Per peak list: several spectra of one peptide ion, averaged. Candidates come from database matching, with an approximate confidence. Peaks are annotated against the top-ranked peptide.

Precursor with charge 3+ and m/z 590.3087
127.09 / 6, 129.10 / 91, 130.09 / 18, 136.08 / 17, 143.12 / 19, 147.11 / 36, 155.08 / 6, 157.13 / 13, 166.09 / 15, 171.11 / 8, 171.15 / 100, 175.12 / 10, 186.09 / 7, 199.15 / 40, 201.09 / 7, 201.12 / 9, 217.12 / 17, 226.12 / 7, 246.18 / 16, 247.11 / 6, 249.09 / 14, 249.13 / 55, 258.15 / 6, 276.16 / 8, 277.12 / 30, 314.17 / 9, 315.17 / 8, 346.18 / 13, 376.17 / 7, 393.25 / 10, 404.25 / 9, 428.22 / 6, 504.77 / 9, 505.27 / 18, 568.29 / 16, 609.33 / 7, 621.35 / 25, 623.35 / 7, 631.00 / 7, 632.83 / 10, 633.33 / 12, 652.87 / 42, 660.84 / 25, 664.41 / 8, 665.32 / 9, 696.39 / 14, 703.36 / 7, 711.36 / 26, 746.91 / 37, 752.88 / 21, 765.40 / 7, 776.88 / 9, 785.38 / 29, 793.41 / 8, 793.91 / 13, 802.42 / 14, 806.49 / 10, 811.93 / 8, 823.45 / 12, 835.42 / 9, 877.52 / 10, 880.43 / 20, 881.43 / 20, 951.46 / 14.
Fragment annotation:
129.10 y(1)-H2O
130.09 y(1)-NH3
147.11 y(1)
249.13 a(2)
258.15 y(2)-H2O
276.16 y(2)
277.12 b(2)
315.17 internal-DKA
404.25 y(3)
428.22 internal-PSDK
652.87 y(12)^2
664.41 y(5)
696.39 y(13)^2
746.91 y(14)^2
802.42 y(15)-H2O^2
806.49 y(7)
877.52 y(8)
Putative peptide: FETSPSDKAAAFIKEK
Assignment confidence: 99%
Modified residues: none; Monoisotopic mass: 1767.9043 Da; Bond coverage: 9 of 15; From protein: 2',3'-cyclic-nucleotide 2'-phosphodiesterase/3'-nucleotidase (cpdB, P08331); Position in protein: 608-623; Taxon: Escherichia coli; Residues the ladder does not order: F1-E2, P5-K8, F12-I13

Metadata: Species: Escherichia coli. Which fragmentation method? HCD.